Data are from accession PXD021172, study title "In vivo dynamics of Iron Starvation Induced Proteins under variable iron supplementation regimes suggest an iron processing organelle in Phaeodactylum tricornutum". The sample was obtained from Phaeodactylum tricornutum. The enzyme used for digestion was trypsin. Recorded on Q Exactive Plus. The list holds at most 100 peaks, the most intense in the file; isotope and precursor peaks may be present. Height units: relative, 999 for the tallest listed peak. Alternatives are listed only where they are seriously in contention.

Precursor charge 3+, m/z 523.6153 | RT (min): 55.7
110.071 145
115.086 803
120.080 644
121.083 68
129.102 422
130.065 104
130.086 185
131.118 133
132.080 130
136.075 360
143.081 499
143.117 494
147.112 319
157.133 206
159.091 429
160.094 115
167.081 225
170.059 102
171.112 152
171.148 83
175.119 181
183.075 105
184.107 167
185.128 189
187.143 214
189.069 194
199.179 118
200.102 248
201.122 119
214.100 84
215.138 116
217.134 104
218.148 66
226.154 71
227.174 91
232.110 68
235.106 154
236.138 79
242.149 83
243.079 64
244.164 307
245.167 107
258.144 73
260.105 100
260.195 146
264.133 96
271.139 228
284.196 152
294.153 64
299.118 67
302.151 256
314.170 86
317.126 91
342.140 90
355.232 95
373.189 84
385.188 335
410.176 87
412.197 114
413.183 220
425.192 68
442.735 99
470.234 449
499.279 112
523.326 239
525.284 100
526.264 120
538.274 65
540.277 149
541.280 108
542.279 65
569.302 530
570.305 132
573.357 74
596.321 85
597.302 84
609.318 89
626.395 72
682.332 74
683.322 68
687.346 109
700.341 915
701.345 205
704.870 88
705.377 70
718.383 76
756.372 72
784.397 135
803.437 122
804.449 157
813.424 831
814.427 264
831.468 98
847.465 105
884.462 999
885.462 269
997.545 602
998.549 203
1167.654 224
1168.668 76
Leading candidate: AAQMGILALMVH[+57.0215]EK - 85%
Modified residues: carbamidomethylation on H12
Molecular formula: C68H117N19O19S2
Matched intensity: 59%
Cleavages seen: 10 of 13
Neutral mass: 1567.824 Da
Order not shown by the fragments: G5-I6, H12-E13
Ion assignments:
884.462: y7
700.341: y5
813.424: y6
115.086: a2
997.545: y8
569.302: y4
143.081: b2
143.117: GI-CO internal
470.234: y3
129.102: y1-H2O
147.112: y1
885.462: y7 13C
814.427: y6 13C
302.151: MGI internal
200.102: AQ internal
271.139: b3
1167.654: y10
157.133: LA-CO internal
701.345: y5 13C
998.549: y8 13C
189.069: MG internal
185.128: LA internal
130.086: y1-NH3
284.196: GIL internal
171.112: GI internal
110.071: immonium H
570.305: y4 13C
199.179: IL-CO internal
499.279: y8(2+)
260.105: QM internal
442.735: y7(2+)
355.232: GILA internal
317.126: QMG internal
227.174: IL internal
704.870: y12-H2O(2+)
1168.668: y10 13C
682.332: y5-H2O
258.144: y2-H2O
705.377: y12-H2O(2+) 13C
232.110: QM-CO internal
425.192: MVH[+57.0215] internal
538.274: LMVH[+57.0215] internal
294.153: VH[+57.0215] internal